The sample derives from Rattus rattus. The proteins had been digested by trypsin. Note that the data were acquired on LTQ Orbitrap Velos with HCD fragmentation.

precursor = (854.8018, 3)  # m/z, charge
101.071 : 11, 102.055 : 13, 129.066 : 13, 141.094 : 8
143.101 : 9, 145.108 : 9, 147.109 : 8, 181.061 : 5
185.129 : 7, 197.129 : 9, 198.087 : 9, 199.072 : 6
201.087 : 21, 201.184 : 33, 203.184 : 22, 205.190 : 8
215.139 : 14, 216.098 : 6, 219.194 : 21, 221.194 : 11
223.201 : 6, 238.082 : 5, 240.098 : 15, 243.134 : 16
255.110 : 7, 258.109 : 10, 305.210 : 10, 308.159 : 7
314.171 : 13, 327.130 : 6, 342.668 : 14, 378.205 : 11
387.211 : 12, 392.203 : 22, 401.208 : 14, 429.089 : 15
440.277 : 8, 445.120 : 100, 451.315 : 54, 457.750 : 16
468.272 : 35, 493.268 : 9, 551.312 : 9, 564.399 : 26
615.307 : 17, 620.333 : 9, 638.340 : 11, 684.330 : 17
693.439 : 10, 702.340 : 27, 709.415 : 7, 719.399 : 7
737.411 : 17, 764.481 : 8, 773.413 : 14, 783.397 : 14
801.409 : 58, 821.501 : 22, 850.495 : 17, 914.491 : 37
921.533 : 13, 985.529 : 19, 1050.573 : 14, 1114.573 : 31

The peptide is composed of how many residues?
It has 18 residues.

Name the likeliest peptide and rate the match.
(+304.21)-YM(+15.99)SVIAELEQSGLGAELK(+304.21)
Assignment confidence: secure

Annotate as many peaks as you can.
mz,ion
451.315,y1 +K(+304.21)
564.399,y2 +L
693.439,y3 +E
764.481,y4 +A
821.501,y5 +G
468.272,b1 +(+304.21)-Y
615.307,b2 +M(+15.99)
702.340,b3 +S
801.409,b4 +V
914.491,b5 +I
985.529,b6 +A
1114.573,b7 +E
551.312,b2-CH4SO
638.340,b3-CH4SO
684.330,b3-H2O
737.411,b4-CH4SO
783.397,b4-H2O
850.495,b5-CH4SO
921.533,b6-CH4SO
1050.573,b7-CH4SO
440.277,a1
773.413,a4
240.098,internal GAE-H2O
258.109,internal GAE
314.171,internal IAE
101.071,Q immonium
102.055,E immonium
305.210,whole tag